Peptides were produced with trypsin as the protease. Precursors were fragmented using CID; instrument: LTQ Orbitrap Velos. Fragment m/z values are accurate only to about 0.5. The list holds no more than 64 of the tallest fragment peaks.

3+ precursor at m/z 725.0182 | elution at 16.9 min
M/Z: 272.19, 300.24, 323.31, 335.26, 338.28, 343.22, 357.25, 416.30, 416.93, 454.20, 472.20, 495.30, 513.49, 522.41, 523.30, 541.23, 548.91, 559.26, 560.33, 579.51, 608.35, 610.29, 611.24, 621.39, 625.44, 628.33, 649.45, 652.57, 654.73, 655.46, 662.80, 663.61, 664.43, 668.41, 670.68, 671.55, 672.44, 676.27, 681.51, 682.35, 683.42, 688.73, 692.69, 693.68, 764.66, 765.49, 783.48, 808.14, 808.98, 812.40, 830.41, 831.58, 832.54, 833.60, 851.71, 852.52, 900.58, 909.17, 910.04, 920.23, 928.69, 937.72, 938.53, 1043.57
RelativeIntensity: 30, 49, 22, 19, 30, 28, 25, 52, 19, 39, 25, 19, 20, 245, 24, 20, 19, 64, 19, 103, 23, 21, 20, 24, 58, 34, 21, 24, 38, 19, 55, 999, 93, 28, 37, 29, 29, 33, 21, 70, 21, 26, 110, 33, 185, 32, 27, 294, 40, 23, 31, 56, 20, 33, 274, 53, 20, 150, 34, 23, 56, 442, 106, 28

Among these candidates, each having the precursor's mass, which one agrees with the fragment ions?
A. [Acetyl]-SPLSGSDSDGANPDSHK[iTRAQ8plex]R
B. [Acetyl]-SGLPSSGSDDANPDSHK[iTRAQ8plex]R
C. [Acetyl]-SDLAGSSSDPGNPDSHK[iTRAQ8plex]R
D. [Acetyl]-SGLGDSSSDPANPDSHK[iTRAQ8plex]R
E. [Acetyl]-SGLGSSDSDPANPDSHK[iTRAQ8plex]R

Candidate D. Compare the matched b and y ions: 6 for A, 11 for B, 6 for C, 16 for D and 12 for E.

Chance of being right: 0.99
Interpreted peaks:
a(3) 272.19
b(3) 300.24
b(4) 357.25
b(5)-H2O 454.20
b(5) 472.20
y(6)^2 522.41
b(6) 559.26
b(6)+i 560.33
y(7)^2 579.51
b(7)-H2O 628.33
y(9)^2 663.61
y(11)^2 764.66
y(12)^2 808.14
y(4) 831.58
y(4)+i 832.54
y(13)^2 851.71
y(14)^2 909.17
y(15)^2 937.72
y(6) 1043.57